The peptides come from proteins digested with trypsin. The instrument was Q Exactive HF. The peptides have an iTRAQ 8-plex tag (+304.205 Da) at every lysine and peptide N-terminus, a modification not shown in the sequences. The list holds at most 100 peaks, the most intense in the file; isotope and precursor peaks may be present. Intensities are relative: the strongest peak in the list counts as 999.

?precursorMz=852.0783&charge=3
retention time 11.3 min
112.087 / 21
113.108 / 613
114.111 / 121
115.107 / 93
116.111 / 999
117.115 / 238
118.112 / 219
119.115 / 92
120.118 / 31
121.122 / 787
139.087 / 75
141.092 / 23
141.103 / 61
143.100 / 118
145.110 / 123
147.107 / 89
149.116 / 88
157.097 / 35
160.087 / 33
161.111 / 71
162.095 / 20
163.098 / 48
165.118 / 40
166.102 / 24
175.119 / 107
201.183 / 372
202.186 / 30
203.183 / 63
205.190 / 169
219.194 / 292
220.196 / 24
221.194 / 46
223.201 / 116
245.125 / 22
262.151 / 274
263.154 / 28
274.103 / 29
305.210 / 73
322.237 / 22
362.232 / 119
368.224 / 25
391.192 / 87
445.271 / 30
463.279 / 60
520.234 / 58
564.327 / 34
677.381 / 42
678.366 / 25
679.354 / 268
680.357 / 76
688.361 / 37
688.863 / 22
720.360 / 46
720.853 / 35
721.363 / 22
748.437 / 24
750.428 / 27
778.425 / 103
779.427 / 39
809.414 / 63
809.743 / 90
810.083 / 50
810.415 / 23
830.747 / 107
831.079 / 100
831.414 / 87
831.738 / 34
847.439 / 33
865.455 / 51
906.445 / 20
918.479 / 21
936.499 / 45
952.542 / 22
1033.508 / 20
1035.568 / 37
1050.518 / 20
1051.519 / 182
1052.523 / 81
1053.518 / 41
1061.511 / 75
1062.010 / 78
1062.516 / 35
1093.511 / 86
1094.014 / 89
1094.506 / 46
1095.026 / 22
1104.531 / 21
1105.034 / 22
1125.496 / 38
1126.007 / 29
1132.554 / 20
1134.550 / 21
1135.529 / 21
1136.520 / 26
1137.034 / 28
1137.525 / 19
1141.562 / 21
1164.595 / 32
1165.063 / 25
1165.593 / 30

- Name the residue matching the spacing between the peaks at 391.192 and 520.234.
  Taking the difference yields 129.042, in agreement with glutamate (E), residue mass 129.043.

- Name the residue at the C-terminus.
  R, arginine.

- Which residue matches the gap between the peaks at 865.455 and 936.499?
  They sit 71.044 apart, and that matches alanine (A) (residue mass 71.037).

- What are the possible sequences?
  GTTDVSADM[Oxidation]QEM[Oxidation]KEESR
Conf.: confident, 99%

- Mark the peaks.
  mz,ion
175.12,y(1)
262.15,y(2)
391.19,y(3)
520.23,y(4)
952.54,y(5)
362.23,b(1)
463.28,b(2)
564.33,b(3)
679.35,b(4)
778.43,b(5)
865.46,b(6)
936.50,b(7)
1051.52,b(8)
245.13,y(2)-17
1035.57,y(6)-64
445.27,b(2)-18
847.44,b(6)-18
918.48,b(7)-18
1033.51,b(8)-18
1134.55,b(9)-64
750.43,a(5)
830.75,precursor-64^3+
274.10,internal SAD
112.09,R-17 immonium
305.21,intact tag
113.11,tag reporter
114.11,tag reporter
115.11,tag reporter
116.11,tag reporter
117.12,tag reporter
118.11,tag reporter
119.12,tag reporter
120.12,tag reporter
121.12,tag reporter
263.15,y(2) isotope
680.36,b(4) isotope
779.43,b(5) isotope
831.08,precursor-64^3+ isotope
831.41,precursor-64^3+ 2nd isotope
1052.52,b(8) isotope
1053.52,b(8) 2nd isotope

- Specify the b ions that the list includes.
  b1, b2, b3, b4, b5, b6, b7 and b8.

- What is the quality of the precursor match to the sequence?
  Against the calculated m/z of 852.0789, the error is -0.7 ppm.

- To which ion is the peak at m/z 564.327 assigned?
  Peak m/z 564.327 -> b(3): the first 3 residues (GTT), charge 1+.

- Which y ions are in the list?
  y1, y2, y3, y4 and y5.